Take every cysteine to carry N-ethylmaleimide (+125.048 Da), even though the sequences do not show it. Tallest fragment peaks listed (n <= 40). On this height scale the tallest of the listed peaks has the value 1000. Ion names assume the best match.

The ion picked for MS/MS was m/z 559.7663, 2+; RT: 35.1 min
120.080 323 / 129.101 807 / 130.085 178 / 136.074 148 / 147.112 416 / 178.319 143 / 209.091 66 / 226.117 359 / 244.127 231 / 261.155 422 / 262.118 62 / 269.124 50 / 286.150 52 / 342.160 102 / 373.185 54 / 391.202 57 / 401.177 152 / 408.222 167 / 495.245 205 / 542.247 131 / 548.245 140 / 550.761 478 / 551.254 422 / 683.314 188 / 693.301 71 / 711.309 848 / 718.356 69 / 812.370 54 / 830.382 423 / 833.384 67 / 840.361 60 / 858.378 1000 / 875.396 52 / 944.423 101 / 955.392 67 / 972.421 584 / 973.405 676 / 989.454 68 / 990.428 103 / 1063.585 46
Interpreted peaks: {"858.378": "b6", "711.309": "b5", "129.101": "y1-H2O", "972.421": "b7", "550.761": "precursor-H2O++", "830.382": "a6", "261.155": "y2", "551.254": "precursor-NH3++", "147.112": "y1", "120.080": "Imm-F", "244.127": "y2-NH3", "495.245": "y7++", "683.314": "a5", "130.085": "y1-NH3", "408.222": "y3", "401.177": "b3", "136.074": "Imm-Y", "548.245": "b4", "944.423": "a7", "693.301": "b5-H2O", "718.356": "y5", "833.384": "y6", "955.392": "b7-NH3", "262.118": "int. FN", "840.361": "b6-H2O", "391.202": "y3-NH3", "373.185": "a3", "286.150": "b2", "269.124": "b2-NH3"}
Putative IDs:
#1 ERDFYFNK (0.99)
Molecular formula: C52H71N13O15
Error: -1.1 ppm
Bonds covered: 7 of 7

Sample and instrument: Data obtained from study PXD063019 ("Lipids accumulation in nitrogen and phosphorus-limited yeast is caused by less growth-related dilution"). Species listed for the study: Yarrowia lipolytica and Rhodotorula toruloides. Sample conditions: strain: IFO0880; material: cells; method: label-free data-dependent acquisition, Orbitrap Fusion Lumos. Digested with trypsin. Frag. method: HCD.